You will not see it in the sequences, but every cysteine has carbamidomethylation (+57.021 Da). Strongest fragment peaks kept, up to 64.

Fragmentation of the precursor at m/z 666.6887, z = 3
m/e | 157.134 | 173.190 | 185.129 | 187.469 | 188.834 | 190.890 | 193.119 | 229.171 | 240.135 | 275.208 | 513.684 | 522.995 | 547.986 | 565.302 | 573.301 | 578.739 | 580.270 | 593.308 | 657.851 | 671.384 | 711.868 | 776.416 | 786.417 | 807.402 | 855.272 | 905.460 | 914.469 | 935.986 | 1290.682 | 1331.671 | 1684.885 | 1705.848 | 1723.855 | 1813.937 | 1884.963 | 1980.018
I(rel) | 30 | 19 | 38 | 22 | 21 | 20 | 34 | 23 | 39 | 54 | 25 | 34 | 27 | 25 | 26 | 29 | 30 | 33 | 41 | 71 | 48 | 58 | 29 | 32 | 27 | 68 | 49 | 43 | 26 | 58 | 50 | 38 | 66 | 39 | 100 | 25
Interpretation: IAEHEKKEKEAETAEKK
How sure: 99%
Modifications: none | Formula: C85H144N24O31 | Calculated mass: 1997.0429 Da | Precursor error: +0.7 ppm | Explained intensity: 46% | Bonds covered: 9 of 16 | Protein match: Proteasome subunit alpha type-4 (pas-3, Q9N599) | Location: 234-250 | Order not shown by the fragments: H4-E5, K7-K9, A11-E12, T13-E15
Peak annotations:
| m/z | ion |
|---|---|
| 275.208 | y(2) |
| 776.416 | y(7) |
| 905.460 | y(8) |
| 1290.682 | y(11) |
| 1684.885 | y(14) |
| 1813.937 | y(15) |
| 1884.963 | y(16) |
| 185.129 | b(2) |
| 580.270 | b(5) |
| 711.868 | b(12)^2+ |
| 1723.855 | b(15) |
| 1705.848 | b(15)-H2O |
| 157.134 | a(2) |

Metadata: Organism of origin: Caenorhabditis elegans. Recorded for this sample: strain: syp-4::ha(ie29); gfp::cosa-1(meIs8); genotype: HA-tagged SYP-4, GFP-tagged COSA-1; material: meiotic nuclei from germline; time: young adult (48 hours after L1); medium: peptone-enriched nematode growth medium with E. coli OP50; treatment: bait: anti-HA antibody (SYP-4::HA); extract: anti-HA immunoprecipitation, in-gel digestion. The sample was digested using chymotrypsin.